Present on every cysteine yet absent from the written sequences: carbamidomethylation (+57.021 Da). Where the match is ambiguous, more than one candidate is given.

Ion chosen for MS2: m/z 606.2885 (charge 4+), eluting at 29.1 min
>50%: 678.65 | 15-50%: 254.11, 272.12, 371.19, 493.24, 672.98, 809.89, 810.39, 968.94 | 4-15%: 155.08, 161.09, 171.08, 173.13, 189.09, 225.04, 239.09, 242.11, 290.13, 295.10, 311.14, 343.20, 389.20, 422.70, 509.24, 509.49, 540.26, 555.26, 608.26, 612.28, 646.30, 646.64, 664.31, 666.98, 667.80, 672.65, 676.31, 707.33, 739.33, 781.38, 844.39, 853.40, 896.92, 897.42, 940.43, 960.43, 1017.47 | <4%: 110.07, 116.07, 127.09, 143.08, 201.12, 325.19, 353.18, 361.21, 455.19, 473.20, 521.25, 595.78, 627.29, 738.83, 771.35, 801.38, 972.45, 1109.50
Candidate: STTVPGSSSGPLQNHQHVDSSSGR (very strong, 99%)
PTMs: none | Explained intensity: 78% | Backbone bonds with an ion: 18 of 23 | Source protein: AMMECR1-like protein (AMMECR1L, Q6DCA0) | Protein positions: 38-61 | Organism: Homo sapiens | Measured neutral mass: 2421.125 Da | Residues whose order the peaks leave open: S1-T2, P11-L12, S21-R24
Assigned peaks: 493.24 (y5), 608.26 (y6), 707.33 (y7), 844.39 (y8), 422.70 (y8^2+), 972.45 (y9), 1109.50 (y10), 555.26 (y10^2+), 612.28 (y11^2+), 676.31 (y12^2+), 781.38 (y14^2+), 521.25 (y14^3+), 809.89 (y15^2+), 540.26 (y15^3+), 853.40 (y16^2+), 896.92 (y17^2+), 940.43 (y18^2+), 627.29 (y18^3+), 968.94 (y19^2+), 646.30 (y19^3+), 1017.47 (y20^2+), 678.65 (y20^3+), 189.09 (b2), 290.13 (b3), 389.20 (b4), 672.98 (b20^3+), 667.80 (y12-NH3^2+), 801.38 (y15-NH3^2+), 960.43 (y19-NH3^2+), 171.08 (b2-H2O), 272.12 (b3-H2O), 371.19 (b4-H2O), 161.09 (a2), 361.21 (a4), 127.09 (int PG-CO), 155.08 (int PG), 173.13 (int TV-CO), 201.12 (int TV), 242.11 (int PGS), 473.20 (int PGSSSG), 110.07 (immonium H), 646.64 (y19^3+ M+1), 810.39 (y15^2+ M+1), 897.42 (y17^2+ M+1)

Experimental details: The sample material stems from Homo sapiens. Fragmentation = HCD.